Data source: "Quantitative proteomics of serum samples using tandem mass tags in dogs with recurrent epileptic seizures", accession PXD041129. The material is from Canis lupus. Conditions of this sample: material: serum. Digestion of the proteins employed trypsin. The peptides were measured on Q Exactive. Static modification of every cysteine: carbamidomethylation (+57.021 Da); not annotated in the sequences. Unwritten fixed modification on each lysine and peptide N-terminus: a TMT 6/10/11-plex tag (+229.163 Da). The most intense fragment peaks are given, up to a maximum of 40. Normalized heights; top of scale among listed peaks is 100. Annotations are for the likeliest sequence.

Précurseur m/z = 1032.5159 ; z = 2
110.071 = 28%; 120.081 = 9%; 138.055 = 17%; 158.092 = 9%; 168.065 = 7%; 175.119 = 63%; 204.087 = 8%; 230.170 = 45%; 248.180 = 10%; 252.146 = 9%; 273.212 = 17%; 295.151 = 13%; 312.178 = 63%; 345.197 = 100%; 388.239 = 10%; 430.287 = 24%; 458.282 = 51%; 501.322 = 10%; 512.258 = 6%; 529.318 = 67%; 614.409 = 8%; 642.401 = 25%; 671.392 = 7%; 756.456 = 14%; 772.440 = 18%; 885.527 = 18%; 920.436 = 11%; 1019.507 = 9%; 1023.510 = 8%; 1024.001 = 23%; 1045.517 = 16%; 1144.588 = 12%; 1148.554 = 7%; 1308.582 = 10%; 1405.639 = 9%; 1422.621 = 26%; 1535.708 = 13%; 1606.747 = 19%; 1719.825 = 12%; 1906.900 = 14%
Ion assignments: b1+ 345.197, b3+ 529.318, y1+ 175.119, y2+ 312.178, b2+ 458.282, whole tag 230.170, immonium H 110.071, y11+ 1422.621, b4+ 642.401, a2+ 430.287, prec-NH3++ 1024.001, y13+ 1606.747, b7+ 1045.517, y2-NH3+ 295.151, y12+ 1535.708, b8+ 1144.588, y14+ 1719.825, y7+ 920.436, y10+ 1308.582, a3+ 501.322, immonium F 120.081, y8+ 1019.507, y1-NH3+ 158.092, prec-H2O++ 1023.510, a4+ 614.409, y9+ 1148.554, y4+ 512.258
Possible sequences: {"DIAINCEVFNFAEHR": "confident, 99%"}
Calculated mass: 2063.0097 Da
Intensity explained: 81%
Backbone bonds with an ion: 11 of 14